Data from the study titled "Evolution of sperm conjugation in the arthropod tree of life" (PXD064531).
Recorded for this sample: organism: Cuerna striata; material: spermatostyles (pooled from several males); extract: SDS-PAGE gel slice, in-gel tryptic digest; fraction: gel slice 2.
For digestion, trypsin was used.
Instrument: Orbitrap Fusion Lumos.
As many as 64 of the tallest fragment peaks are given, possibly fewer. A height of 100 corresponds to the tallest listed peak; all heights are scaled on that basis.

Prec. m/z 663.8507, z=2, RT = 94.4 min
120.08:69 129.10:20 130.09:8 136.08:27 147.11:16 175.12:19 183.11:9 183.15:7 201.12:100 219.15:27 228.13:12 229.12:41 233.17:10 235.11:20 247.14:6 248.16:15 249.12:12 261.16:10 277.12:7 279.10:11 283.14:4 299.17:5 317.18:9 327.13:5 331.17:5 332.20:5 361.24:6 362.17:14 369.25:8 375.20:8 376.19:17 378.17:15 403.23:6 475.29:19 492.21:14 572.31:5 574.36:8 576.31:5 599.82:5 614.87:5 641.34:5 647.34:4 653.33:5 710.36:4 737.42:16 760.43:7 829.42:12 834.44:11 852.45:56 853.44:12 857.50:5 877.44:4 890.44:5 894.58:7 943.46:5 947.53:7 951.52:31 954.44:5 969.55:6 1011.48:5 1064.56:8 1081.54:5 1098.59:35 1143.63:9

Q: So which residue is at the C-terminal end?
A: It is lysine (K).

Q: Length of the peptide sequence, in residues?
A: 11 residues in total.

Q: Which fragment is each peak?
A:
m/z 147.11: y1
m/z 248.16: y2
m/z 361.24: y3
m/z 475.29: y4
m/z 574.36: y5
m/z 737.42: y6
m/z 852.45: y7
m/z 951.52: y8
m/z 1098.59: y9
m/z 229.12: b2
m/z 376.19: b3
m/z 129.10: y1-H2O
m/z 130.09: y1-NH3
m/z 834.44: y7-H2O
m/z 201.12: a2
m/z 219.15: internal FV-CO
m/z 228.13: internal NI
m/z 233.17: internal IF-CO
m/z 247.14: internal FV
m/z 261.16: internal IF
m/z 279.10: internal DY
m/z 362.17: internal FVD
m/z 378.17: internal VDY
m/z 492.21: internal DYVN
m/z 136.08: immonium Y

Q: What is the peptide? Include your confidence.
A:
1. DIFVDYVNITK | 0.99